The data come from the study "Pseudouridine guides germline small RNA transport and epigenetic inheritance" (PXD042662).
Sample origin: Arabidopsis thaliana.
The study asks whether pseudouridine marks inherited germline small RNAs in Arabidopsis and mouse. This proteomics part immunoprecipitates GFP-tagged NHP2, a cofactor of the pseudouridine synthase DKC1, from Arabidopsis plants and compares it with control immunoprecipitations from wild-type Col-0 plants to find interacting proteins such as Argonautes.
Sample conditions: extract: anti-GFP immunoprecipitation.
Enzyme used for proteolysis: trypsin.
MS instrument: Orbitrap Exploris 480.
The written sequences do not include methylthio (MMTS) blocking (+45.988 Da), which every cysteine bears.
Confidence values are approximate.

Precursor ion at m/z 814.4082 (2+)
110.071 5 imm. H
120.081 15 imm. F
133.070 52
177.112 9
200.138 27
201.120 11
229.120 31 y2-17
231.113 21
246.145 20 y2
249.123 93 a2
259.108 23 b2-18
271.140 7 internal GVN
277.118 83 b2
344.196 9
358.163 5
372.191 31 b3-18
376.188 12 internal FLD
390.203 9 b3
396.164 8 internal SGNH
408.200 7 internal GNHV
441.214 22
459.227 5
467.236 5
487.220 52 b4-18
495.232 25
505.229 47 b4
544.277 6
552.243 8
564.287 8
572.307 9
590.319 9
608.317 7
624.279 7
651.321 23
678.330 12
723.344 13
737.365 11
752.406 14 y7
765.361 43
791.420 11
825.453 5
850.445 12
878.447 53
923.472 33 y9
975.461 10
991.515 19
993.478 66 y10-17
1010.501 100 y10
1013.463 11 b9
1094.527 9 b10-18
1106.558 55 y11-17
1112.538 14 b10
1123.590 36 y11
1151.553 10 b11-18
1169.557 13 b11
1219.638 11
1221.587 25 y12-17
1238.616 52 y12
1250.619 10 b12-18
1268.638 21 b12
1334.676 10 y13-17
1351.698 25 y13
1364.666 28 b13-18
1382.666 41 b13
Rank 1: EFLDISGNHVGVNIN
Reliability: confident
Chemical formula: C71H110N20O24 | Calculated monoisotopic mass: 1626.8002 Da | Precursor mass error: +1.0 ppm | Explained intensity: 68% | Backbone bonds with an ion: 11 of 14 | Neutral mass: 1626.802 Da | Cleavage: one end was not made by the enzyme | Order not fixed by the main ion series: E1-F2, G7-N8, I14-N15